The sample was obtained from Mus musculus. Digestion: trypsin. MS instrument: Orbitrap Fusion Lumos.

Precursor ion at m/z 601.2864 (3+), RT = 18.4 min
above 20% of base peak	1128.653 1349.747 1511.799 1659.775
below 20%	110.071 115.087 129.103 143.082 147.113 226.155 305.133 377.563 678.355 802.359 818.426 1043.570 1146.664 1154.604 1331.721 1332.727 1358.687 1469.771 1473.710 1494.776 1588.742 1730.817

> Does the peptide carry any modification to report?
Negative.

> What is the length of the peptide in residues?
It contains 17 residues.

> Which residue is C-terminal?
The residue is lysine (K).

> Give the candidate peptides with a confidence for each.
AAADDGEEPKSEPETKK (secure)

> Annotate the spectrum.
1659.775 [y(15)], 1588.742 [y(14)], 115.087 [a(2)], 1473.710 [y(13)], 143.082 [b(2)], 1358.687 [y(12)], 1043.570 [y(9)], 129.103 [y(1)-H2O], 1730.817 [y(16)], 1154.604 [y(10)-H2O], 818.426 [y(7)], 147.113 [y(1)]

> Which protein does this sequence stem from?
DNA repair nuclease/redox regulator APEX1 (Apex1, P28352), residues 8 to 24.

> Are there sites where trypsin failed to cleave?
Missed cleavages: 2; C-terminal to K10 and K16.